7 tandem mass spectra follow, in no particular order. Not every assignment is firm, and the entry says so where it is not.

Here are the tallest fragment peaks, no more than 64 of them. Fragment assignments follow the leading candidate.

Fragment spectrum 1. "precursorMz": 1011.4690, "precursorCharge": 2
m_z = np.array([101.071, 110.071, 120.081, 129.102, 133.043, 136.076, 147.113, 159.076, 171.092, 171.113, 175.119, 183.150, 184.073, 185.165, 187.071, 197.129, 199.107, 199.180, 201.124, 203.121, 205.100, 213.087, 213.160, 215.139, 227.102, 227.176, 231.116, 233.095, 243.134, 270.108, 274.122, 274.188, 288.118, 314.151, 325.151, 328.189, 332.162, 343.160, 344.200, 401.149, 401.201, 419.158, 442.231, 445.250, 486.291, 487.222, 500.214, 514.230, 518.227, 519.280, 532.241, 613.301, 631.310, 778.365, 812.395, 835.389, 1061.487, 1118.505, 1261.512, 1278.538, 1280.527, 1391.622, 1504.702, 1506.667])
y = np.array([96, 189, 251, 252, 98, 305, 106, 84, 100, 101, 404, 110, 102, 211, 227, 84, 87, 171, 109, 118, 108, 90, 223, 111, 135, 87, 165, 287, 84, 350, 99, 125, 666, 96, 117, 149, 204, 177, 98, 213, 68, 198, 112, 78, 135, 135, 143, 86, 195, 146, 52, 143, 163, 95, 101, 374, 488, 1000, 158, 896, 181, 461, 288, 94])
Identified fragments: 175.119: y1 | 274.188: y2 | 778.365: y6 | 835.389: y7 | 1061.487: y9 | 1118.505: y10 | 1278.538: y11 | 1391.622: y12 | 1504.702: y13 | 187.071: b2 | 288.118: b3 | 419.158: b4 | 518.227: b5 | 631.310: b6 | 1261.512: y11-NH3 | 270.108: b3-H2O | 401.149: b4-H2O | 500.214: b5-H2O | 613.301: b6-H2O | 159.076: a2 | 185.165: internal VL-CO | 199.107: internal PE-CO | 199.180: internal LL-CO | 203.121: internal MV-CO | 205.100: internal TM-CO | 213.160: internal VL | 227.102: internal PE | 227.176: internal LL | 231.116: internal MV | 233.095: internal TM | 274.122: internal LC[Carbamidomethyl] | 314.151: internal TMV-H2O | 332.162: internal TMV | 344.200: internal MVL | 445.250: internal TMVL | 101.071: imm(Q) | 133.043: imm(C(cam))
Match: GETMVLLC[Carbamidomethyl]GPEGMQNMVR - 99%
Modifications: carbamidomethylation on C8 | Calculated mass: 2020.9203 Da | Bonds covered: 12 of 17 | Order not fixed by the main ion series: G1-E2, P10-E11, M13-M16

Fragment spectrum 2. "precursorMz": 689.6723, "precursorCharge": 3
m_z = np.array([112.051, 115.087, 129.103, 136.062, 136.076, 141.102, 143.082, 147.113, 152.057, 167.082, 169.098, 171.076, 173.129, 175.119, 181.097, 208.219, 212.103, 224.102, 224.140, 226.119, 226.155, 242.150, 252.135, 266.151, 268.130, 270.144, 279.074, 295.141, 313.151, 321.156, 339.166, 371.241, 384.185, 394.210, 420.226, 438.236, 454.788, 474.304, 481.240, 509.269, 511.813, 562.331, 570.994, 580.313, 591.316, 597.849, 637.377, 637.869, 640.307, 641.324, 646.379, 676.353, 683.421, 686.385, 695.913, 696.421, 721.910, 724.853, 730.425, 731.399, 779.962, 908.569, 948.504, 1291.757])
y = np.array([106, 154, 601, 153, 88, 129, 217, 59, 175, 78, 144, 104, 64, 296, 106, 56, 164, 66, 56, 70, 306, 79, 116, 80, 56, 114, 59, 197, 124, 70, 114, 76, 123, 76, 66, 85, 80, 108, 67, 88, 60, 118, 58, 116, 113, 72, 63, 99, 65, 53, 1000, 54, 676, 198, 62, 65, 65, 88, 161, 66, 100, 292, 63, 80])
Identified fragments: 175.119: y1 | 371.241: y3 | 683.421: y6 | 908.569: y8 | 454.788: y8++ | 511.813: y9++ | 562.331: y10++ | 597.849: y11++ | 1291.757: y12 | 646.379: y12++ | 695.913: y13++ | 143.082: b2 | 637.377: y12-H2O++ | 637.869: y12-NH3++ | 730.425: y14-H3PO4++ | 779.962: y15-H3PO4++ | 212.103: b3-H3PO4 | 313.151: b4-H3PO4 | 115.087: a2 | 141.102: internal PA-CO | 169.098: internal PA | 226.155: internal PK | 252.135: internal PAT-H2O | 270.144: internal PAT | 481.240: internal PATNP | 696.421: y13++ M+1
Match: AAS[Phospho]TVS[Phospho]VPATNPKPSKPVR - 80%; else AAST[Phospho]VS[Phospho]VPATNPKPSKPVR - 15%
Localization is not certain.

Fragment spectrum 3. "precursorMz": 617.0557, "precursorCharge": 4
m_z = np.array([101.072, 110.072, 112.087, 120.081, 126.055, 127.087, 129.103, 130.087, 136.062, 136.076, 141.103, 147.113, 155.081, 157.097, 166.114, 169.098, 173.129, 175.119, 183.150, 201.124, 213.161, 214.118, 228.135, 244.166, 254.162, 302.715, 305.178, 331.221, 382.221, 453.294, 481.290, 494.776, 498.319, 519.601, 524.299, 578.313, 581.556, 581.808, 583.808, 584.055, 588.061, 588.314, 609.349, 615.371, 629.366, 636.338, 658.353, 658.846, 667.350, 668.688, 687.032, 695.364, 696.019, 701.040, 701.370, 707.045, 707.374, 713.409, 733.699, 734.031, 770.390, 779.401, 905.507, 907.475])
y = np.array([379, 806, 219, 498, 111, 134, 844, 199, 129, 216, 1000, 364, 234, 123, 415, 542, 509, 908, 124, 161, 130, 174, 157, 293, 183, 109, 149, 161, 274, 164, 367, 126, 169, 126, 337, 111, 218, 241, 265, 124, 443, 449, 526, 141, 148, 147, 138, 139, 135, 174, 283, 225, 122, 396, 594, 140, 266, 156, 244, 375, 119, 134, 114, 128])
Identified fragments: 175.119: y1 | 331.221: y2 | 166.114: y2++ | 667.350: y11++ | 254.162: b2 | 382.221: b3 | 481.290: b4 | 609.349: b5 | 305.178: b5++ | 658.353: y11-H2O++ | 658.846: y11-NH3++ | 453.294: a4 | 101.072: imm(Q) | 112.087: imm(R-NH3) | 136.076: imm(Y)
Match: RPQVQPS[Phospho]TSAPTRPSSYVDRR - 25%; else RPQVQPSTS[Phospho]APTRPSSYVDRR - 20%; else RPQVQPST[Phospho]SAPTRPSSYVDRR - 15%; else RPQVQPSTSAPTRPSS[Phospho]YVDRR - 10%
Localization is not certain.

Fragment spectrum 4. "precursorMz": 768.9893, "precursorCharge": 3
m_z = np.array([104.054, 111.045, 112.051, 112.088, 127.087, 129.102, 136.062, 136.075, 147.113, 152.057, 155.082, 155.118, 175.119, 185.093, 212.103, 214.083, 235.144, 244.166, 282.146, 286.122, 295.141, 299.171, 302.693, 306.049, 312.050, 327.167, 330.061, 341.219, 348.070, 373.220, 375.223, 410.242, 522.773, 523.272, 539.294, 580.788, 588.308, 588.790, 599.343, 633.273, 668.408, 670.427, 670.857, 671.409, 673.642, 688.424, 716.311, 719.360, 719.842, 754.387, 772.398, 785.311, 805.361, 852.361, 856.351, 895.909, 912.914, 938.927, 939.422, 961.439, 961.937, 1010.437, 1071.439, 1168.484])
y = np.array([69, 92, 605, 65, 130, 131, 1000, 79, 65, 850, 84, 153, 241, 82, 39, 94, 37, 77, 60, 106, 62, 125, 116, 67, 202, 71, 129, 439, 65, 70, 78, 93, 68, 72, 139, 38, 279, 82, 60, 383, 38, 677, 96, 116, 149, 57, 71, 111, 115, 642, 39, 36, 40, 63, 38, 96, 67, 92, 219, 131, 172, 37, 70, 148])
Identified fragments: 175.119: y1 | 588.308: y5 | 852.361: y7 | 286.122: b3 | 754.387: y7-H3PO4 | 805.361: y15-H3PO4++ | 912.914: y17-H3PO4++ | 961.439: y18-H3PO4++ | 104.054: imm(M) | 112.088: imm(R-NH3) | 961.937: y18-H3PO4++ M+1
Match: MGPPSQAGDEDRPDPS[Phospho]PTNTR - 90%
Modifications: phosphorylation on S16 | Calculated mass: 2303.9478 Da | Bonds covered: 4 of 20 | Order not fixed by the main ion series: M1-P3, P4-D14, P15-S16, P17-T20

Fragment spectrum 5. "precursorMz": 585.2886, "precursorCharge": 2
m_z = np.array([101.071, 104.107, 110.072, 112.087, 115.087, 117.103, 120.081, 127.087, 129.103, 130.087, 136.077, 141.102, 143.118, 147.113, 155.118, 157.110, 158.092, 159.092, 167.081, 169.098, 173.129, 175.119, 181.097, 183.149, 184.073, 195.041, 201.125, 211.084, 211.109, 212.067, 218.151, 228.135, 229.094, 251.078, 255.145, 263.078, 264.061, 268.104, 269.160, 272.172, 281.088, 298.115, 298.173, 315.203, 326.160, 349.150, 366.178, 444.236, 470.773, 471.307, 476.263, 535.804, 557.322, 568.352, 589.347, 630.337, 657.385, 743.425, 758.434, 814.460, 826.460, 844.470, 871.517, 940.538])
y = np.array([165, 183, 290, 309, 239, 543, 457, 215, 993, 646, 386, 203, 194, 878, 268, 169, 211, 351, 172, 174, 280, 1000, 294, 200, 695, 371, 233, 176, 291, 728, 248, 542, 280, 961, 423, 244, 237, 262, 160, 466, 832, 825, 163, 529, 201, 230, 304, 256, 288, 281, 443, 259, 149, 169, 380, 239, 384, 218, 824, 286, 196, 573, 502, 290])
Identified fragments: 175.119: y1 | 272.172: y2 | 476.263: y4 | 589.347: y5 | 228.135: b2 | 157.110: y1-H2O | 158.092: y1-NH3 | 255.145: y2-NH3 | 844.470: y8-H3PO4 | 211.109: b2-NH3 | 101.071: imm(Q) | 112.087: imm(R-NH3) | 120.081: imm(F)
Match: VQS[Phospho]SVLGFPR - 55%; else VQSS[Phospho]VLGFPR - 40%
Localization is not certain.

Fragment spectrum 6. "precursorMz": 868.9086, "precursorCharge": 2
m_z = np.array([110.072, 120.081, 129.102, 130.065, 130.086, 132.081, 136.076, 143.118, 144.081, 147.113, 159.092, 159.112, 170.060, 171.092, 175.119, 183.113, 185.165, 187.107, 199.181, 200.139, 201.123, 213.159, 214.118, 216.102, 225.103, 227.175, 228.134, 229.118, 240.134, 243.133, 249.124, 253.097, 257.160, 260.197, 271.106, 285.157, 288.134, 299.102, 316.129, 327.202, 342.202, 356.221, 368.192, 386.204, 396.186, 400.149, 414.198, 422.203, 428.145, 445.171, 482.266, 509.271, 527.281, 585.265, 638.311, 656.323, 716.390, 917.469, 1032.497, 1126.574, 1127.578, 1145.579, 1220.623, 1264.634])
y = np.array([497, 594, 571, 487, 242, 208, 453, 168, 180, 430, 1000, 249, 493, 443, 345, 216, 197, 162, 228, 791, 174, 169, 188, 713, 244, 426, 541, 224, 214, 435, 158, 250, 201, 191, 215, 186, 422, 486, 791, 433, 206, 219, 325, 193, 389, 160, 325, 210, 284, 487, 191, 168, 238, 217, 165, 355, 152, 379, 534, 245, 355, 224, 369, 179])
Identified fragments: 147.113: y1 | 260.197: y2 | 716.390: y6 | 917.469: y8 | 1032.497: y9 | 1145.579: y10 | 316.129: b2 | 445.171: b3 | 129.102: y1-H2O | 130.086: y1-NH3 | 1127.578: y10-H2O | 638.311: y11-NH3++ | 288.134: a2 | 342.202: internal DLL | 120.081: imm(F) | 159.092: imm(W)
Match: WEEFIDSNNNDLLK - 99%
Modifications: none | Calculated mass: 1735.8053 Da | Bonds covered: 8 of 13 | Order not fixed by the main ion series: W1-E2, S7-N8, N9-L12

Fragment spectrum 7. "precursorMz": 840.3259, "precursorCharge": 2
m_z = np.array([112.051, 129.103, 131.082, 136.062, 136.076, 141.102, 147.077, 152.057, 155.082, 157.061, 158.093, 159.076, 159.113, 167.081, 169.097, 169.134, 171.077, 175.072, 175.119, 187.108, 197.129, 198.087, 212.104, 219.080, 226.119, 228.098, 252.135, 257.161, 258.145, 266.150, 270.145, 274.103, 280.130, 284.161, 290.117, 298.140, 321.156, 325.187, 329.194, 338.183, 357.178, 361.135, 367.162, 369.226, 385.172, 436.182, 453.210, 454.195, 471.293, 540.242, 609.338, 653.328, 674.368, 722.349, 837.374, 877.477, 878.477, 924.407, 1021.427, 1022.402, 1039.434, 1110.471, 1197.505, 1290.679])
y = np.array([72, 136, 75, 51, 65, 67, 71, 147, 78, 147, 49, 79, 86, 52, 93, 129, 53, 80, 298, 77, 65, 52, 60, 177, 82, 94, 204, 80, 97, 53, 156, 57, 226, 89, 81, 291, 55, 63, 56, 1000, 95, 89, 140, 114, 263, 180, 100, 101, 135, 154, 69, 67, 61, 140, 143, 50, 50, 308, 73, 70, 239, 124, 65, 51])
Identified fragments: 175.119: y1 | 338.183: y2 | 453.210: y3 | 540.242: y4 | 653.328: y5 | 298.140: b3 | 385.172: b4 | 158.093: y1-NH3 | 321.156: y2-NH3 | 436.182: y3-NH3 | 722.349: y6-H3PO4 | 837.374: y7-H3PO4 | 924.407: y8-H3PO4 | 1039.434: y9-H3PO4 | 1110.471: y10-H3PO4 | 1197.505: y11-H3PO4 | 280.130: b3-H2O | 367.162: b4-H2O | 454.195: b5-H2O | 171.077: a2 | 270.145: a3 | 357.178: a4 | 131.082: internal SA-CO | 147.077: internal SS-CO | 157.061: internal SS-H2O | 159.076: internal SA | 159.113: internal SV-CO | 169.097: internal SV-H2O | 175.072: internal SS | 187.108: internal SV | 274.103: internal SAD | 361.135: internal SSAD | 136.076: imm(Y)
Match: [Gln->pyro-Glu]-QSVSSADSDS[Phospho]LSDYR - 98%
Modifications: cyclisation to pyroglutamate on the N-terminus and phosphorylation on S10 | Calculated mass: 1678.6360 Da | Bonds covered: 7 of 14 | Order not fixed by the main ion series: Q1-V3, S5-S10

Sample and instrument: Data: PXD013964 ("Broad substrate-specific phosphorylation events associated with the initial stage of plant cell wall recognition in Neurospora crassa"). This one is from Neurospora crassa. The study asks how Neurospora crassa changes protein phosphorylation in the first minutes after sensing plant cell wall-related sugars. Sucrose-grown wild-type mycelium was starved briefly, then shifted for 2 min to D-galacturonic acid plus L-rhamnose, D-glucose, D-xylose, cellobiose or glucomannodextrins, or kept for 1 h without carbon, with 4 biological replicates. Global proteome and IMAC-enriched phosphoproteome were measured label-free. Proteins were digested with trypsin. Spectra were acquired on Q Exactive.